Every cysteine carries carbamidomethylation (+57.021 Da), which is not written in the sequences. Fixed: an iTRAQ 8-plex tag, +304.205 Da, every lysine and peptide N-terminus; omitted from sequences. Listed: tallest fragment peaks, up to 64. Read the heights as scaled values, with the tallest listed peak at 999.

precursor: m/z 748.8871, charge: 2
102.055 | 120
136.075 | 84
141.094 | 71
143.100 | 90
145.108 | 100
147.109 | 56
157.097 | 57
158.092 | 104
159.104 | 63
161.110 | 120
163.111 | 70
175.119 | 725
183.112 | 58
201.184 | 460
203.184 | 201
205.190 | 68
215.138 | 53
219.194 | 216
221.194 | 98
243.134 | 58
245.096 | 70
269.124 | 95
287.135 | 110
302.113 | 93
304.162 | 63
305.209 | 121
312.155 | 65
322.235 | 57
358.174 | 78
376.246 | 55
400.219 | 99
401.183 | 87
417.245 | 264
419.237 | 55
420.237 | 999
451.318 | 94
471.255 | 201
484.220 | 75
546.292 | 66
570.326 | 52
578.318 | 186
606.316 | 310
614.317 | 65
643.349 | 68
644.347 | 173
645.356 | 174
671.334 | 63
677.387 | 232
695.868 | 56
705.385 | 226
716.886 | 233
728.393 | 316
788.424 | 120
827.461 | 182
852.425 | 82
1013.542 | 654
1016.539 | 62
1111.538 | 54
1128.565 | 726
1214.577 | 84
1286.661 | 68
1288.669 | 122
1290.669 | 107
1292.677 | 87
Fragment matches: 175.119 y1 +R | 304.162 y2 +E | 417.245 y3 +L | 546.292 y4 +E | 645.356 y5 +V | 420.237 b1 +D | 606.316 b2 +W | 705.385 b3 +V | 852.425 b4 +M(+15.99) | 158.092 y1-17 | 287.135 y2-17 | 400.219 y3-17 | 728.393 y6-64 | 827.461 y7-64 | 1013.542 y8-64 | 788.424 b4-64 | 1016.539 b6-64 | 578.318 a2 | 677.387 a3 | 716.886 prec-64(2+) | 102.055 immonium E
First choice: DWVM(+15.99)VELER
Chance of being right: 99%
Theoretical neutral mass: 1495.7648 Da | Error: -3.4 ppm | Bonds covered: 8 of 8 | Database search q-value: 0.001 | Protein: Uncharacterized protein (PTTT1_LOCUS40967, A0A8J9X6P7) | Location: 41-49

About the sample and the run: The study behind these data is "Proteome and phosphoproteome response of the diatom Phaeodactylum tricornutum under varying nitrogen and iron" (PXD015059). Organism of origin: Phaeodactylum tricornutum. Sample conditions: material: cells. Peptides were generated by digestion with trypsin. Recorded on LTQ Orbitrap Velos.